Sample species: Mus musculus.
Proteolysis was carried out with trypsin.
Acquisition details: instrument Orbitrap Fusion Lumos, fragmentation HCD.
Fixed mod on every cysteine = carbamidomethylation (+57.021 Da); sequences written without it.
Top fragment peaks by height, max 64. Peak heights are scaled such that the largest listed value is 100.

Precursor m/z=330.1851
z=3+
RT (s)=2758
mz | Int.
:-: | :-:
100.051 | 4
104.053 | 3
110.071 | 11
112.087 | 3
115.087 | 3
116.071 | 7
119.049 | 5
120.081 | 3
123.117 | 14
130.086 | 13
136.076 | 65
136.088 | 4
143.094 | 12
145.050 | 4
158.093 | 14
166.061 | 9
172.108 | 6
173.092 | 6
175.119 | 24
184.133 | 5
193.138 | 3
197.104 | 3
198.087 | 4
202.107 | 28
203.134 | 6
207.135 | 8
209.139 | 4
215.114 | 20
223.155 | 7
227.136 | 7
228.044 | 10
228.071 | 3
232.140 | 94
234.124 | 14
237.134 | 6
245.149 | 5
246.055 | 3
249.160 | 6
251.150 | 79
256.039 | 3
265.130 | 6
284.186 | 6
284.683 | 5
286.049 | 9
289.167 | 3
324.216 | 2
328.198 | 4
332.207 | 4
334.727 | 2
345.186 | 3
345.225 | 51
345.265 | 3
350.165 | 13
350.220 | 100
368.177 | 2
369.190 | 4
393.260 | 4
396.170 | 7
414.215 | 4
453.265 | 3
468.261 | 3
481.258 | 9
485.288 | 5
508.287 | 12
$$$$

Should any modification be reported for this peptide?
No, none to report.

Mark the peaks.
104.053 → imm. M
110.071 → imm. H
112.087 → imm. R-NH3
136.076 → imm. Y
158.093 → y1-NH3
175.119 → y1
209.139 → int HV-CO
215.114 → y2-NH3
223.155 → a2
232.140 → y2
237.134 → int HV
251.150 → b2
328.198 → y3-NH3
332.207 → b3-H2O
345.225 → y3
350.220 → b3
368.177 → int HVM
453.265 → a4
481.258 → b4
508.287 → y4

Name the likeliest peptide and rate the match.
LHVMYIGR
Assignment confidence: 0.99
Competing matches: none

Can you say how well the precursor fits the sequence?
That is an error of +1.1 ppm, since the calculated m/z is 330.1847.

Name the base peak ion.
m/z 350.220 is assigned as b3, that is, the first 3 residues (LHV), charge 1+.